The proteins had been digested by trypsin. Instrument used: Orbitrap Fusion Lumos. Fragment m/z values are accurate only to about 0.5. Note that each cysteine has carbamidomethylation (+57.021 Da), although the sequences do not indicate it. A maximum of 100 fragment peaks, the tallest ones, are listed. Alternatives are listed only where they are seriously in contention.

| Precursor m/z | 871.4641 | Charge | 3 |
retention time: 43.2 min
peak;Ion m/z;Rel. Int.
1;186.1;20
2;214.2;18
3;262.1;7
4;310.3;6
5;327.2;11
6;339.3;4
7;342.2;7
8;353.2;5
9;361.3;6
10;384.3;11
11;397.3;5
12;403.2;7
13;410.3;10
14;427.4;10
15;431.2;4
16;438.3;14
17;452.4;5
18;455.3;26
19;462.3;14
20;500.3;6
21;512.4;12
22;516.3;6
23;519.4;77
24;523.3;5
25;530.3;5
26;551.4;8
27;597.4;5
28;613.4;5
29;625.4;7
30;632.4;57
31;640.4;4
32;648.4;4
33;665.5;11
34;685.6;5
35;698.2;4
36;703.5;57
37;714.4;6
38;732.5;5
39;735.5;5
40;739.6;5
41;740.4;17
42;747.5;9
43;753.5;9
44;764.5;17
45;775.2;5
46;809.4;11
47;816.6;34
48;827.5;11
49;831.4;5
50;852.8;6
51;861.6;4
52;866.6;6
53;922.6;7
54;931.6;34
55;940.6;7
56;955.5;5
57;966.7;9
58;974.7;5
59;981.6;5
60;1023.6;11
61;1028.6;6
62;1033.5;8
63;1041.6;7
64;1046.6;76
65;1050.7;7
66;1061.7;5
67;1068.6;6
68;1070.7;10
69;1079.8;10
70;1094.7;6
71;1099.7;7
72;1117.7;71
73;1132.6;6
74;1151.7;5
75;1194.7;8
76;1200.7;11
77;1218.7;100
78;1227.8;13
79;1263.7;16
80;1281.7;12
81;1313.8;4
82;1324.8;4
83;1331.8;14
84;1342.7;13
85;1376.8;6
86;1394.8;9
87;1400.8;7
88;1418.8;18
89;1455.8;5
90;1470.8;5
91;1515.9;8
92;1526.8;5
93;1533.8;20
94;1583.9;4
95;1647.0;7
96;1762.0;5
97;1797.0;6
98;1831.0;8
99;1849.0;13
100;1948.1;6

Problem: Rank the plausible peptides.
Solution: NVLGAPIVSDLDSLTADDLAIGTVSR
Conf.: 0.99

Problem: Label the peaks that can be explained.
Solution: 186.1 (a2), 214.2 (b2), 262.1 (y2), 310.3 (b3-17), 327.2 (b3), 361.3 (y3), 384.3 (b4), 427.4 (a5), 438.3 (b5-17), 455.3 (b5), 462.3 (y4), 519.4 (y5), 632.4 (y6), 648.4 (b7-17), 665.5 (b7), 703.5 (y7), 739.6 (b15-18^2), 747.5 (b8-17), 764.5 (b8), 816.6 (y8), 931.6 (y9), 955.5 (b19^2), 966.7 (b10), 974.7 (y19^2), 1028.6 (y10-18), 1046.6 (y10), 1061.7 (b11-18), 1070.7 (y21-18^2), 1079.8 (y21^2 or b11), 1099.7 (y11-18), 1117.7 (y11), 1194.7 (b12), 1218.7 (y12), 1263.7 (b13-18), 1281.7 (b13), 1313.8 (y13-18), 1331.8 (y13), 1376.8 (b14-18), 1394.8 (b14), 1400.8 (y14-18), 1418.8 (y14), 1515.9 (y15-18), 1533.8 (y15), 1647.0 (y16), 1762.0 (y17), 1797.0 (b18), 1831.0 (y18-18), 1849.0 (y18), 1948.1 (y19)

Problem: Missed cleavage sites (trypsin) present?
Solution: No site was missed.

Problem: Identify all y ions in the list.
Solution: y2, y3, y4, y5, y6, y7, y8, y9, y10, y11, y12, y13, y14, y15, y16, y17, y18 and y19.